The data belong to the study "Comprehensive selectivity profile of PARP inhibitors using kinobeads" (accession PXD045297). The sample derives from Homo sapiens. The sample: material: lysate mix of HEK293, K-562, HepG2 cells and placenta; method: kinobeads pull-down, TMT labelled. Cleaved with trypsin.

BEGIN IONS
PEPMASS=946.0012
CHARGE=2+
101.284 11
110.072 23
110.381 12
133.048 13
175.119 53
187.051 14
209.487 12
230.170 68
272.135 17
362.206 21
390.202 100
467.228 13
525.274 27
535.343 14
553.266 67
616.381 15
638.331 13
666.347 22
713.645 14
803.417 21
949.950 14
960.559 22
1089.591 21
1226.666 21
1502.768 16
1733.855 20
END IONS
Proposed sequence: [TMT6plex]-C[Carbamidomethyl]YLHETLETIINR
Probability: 99%
Formula: C80[13C]4H136N21[15N]O25S; Theoretical neutral mass: 1889.9872 Da; Share of listed intensity explained: 65%; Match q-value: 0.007; From protein: 5'-AMP-activated protein kinase subunit gamma-1 (PRKAG1, P54619); Protein's organism: Homo sapiens; Stretches of unproven order: E5-E8, T9-N12
Fragment matches: 390.202: b1; 230.170: intact tag; 553.266: b2; 175.119: y1; 525.274: a2; 110.072: imm(H); 666.347: b3; 362.206: a1; 803.417: b4; 272.135: y2-NH3; 616.381: y5